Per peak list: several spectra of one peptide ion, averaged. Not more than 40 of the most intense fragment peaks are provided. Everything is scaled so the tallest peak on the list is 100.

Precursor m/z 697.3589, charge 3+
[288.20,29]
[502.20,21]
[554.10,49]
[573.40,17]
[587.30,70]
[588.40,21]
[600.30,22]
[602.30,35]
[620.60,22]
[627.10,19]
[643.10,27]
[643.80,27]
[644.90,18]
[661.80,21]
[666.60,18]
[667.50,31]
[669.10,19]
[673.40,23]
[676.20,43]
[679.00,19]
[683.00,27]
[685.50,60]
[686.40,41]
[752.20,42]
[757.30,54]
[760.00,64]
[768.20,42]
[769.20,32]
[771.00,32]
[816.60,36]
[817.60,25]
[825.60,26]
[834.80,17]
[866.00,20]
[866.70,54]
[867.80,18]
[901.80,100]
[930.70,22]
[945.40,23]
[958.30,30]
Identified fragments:
288.20 → y2+ +LR
587.30 → y5+ +DIA
757.30 → y7+ +AV
945.40 → y9+ +GM
683.00 → y13++
825.60 → y16++ +LGD
554.10 → b5+
573.40 → b11++
667.50 → b13++ +GM
752.20 → b15++ +AV
866.70 → b17++ +DI
901.80 → b18++ +A
958.30 → b19++ +L
588.40 → y5+ 13C
Match: IVEVLGDNM(+15.99)GTGMAVDIALR [0.85]
Calculated monoisotopic mass: 2089.0548 Da | Share of listed intensity explained: 44% | Backbone bonds with an ion: 9 of 19 | Protein: Ribonuclease R (rnr, P21499) | Residues: 210-229 | Protein's organism: Escherichia coli | Residues whose order the peaks leave open: I1-V4, G6-D7, N8-T11, G12-M13, A14-V15, D16-I17

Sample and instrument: The sample is from Escherichia coli. Acquired with CID fragmentation. Low-resolution MS/MS; allow 0.5 m/z on fragment masses.